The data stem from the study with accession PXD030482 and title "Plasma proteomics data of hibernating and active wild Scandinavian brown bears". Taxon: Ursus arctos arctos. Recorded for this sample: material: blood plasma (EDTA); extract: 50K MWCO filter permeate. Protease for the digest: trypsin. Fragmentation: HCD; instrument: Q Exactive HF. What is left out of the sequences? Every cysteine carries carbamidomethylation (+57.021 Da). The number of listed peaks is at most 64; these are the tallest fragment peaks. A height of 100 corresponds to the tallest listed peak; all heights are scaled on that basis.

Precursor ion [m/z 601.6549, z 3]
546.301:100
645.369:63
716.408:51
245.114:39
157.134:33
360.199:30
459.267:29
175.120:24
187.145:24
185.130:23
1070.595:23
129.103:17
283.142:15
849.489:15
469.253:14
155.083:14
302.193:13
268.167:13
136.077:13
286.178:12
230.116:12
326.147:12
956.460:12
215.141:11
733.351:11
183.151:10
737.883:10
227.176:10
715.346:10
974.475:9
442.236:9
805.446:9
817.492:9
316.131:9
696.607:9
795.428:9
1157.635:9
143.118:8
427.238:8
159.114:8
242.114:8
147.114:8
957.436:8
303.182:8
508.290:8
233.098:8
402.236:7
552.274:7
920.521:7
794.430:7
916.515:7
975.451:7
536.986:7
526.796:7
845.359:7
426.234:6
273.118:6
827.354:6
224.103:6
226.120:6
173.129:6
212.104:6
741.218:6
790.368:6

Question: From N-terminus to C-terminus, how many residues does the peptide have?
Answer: Peptide length = 18 residues.

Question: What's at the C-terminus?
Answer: Residue: arginine (R).

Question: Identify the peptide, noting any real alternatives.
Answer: {"AITMTQSPGSLAVSVGQR": "99%"}

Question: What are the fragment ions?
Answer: 155.083 (PG internal); 157.134 (a2); 175.120 (y1); 185.130 (b2); 187.145 (IT-CO internal); 212.104 (TQ-H2O internal); 215.141 (IT internal); 224.103 (SPG-H2O internal); 230.116 (TQ internal); 233.098 (TM internal); 242.114 (SPG internal); 268.167 (b3-H2O); 286.178 (b3); 303.182 (y2); 360.199 (y3); 426.234 (PGSLA internal); 442.236 (y4-NH3); 459.267 (y4); 526.796 (y11-H2O++); 546.301 (y5); 645.369 (y6); 715.346 (b7-H2O); 716.408 (y7); 733.351 (b7); 916.515 (y9); 956.460 (b10-H2O); 957.436 (b10-NH3); 974.475 (b10); 1070.595 (y11); 1157.635 (y12)

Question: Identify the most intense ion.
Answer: Ion: y5. m/z: 546.301. Corresponds to the last 5 residues (SVGQR), charge 1+.

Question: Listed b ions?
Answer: b2, b3, b7 and b10.

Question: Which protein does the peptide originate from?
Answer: Ig-like domain-containing protein (A0A452QG12, Ursus americanus), residues 23 to 40 (shared; other genes: 1).